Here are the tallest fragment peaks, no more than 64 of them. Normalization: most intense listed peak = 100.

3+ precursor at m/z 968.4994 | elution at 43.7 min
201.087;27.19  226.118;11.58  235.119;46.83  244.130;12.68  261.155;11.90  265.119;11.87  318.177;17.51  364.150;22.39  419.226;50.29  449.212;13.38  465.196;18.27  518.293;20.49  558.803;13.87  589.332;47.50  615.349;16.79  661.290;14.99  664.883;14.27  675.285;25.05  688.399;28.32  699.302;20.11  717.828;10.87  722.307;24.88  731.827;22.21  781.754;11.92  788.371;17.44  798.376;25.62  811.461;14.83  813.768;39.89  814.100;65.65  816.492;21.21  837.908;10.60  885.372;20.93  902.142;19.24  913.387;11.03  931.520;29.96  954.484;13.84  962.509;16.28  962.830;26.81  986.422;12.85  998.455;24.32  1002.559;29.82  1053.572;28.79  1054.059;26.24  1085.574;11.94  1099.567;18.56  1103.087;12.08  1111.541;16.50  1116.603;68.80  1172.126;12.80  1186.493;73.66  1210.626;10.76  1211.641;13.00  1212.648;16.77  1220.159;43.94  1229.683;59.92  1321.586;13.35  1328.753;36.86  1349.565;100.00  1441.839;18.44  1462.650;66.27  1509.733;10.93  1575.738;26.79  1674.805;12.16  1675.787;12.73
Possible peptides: {"AEYTPHVDTGDYIIVLNADKVAVTGNK": "firm"}
Monoisotopic mass: 2902.4713 Da
Precursor mass error: +1.8 ppm
Bond coverage: 20 of 26
Measured neutral mass: 2902.476 Da
Assigned peaks:
201.087;27.19(b2)  226.118;11.58(?)  235.119;46.83(int. PH)  244.130;12.68(y2-NH3)  261.155;11.90(y2)  265.119;11.87(int. YT)  318.177;17.51(y3)  364.150;22.39(b3)  419.226;50.29(y4)  449.212;13.38(int. PHVD)  465.196;18.27(b4)  518.293;20.49(y5)  558.803;13.87(y11^2)  589.332;47.50(y6)  615.349;16.79(y12^2)  661.290;14.99(?)  664.883;14.27(y13^2)  675.285;25.05(b12^2)  688.399;28.32(y7)  699.302;20.11(?)  717.828;10.87(?)  722.307;24.88(?)  731.827;22.21(b13^2)  781.754;11.92(?)  788.371;17.44(b14^2)  798.376;25.62(b7)  811.461;14.83(?)  813.768;39.89(?)  814.100;65.65(?)  816.492;21.21(y8)  837.908;10.60(b15^2)  885.372;20.93(?)  902.142;19.24(?)  913.387;11.03(?)  931.520;29.96(y9)  954.484;13.84(?)  962.509;16.28(?)  962.830;26.81(prec-NH3^3)  986.422;12.85(?)  998.455;24.32(?)  1002.559;29.82(y10)  1053.572;28.79(?)  1054.059;26.24(?)  1085.574;11.94(?)  1099.567;18.56(y11-NH3)  1103.087;12.08(y21^2)  1111.541;16.50(?)  1116.603;68.80(y11)  1172.126;12.80(?)  1186.493;73.66(b11)  1210.626;10.76(?)  1211.641;13.00(y23-NH3^2)  1212.648;16.77(y12-NH3)  1220.159;43.94(y23^2)  1229.683;59.92(y12)  1321.586;13.35(?)  1328.753;36.86(y13)  1349.565;100.00(b12)  1441.839;18.44(y14)  1462.650;66.27(b13)  1509.733;10.93(?)  1575.738;26.79(b14)  1674.805;12.16(b15)  1675.787;12.73(?)

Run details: The sample: method: data-dependent acquisition. Protease for the digest: trypsin. Tandem mass spectra were obtained by HCD.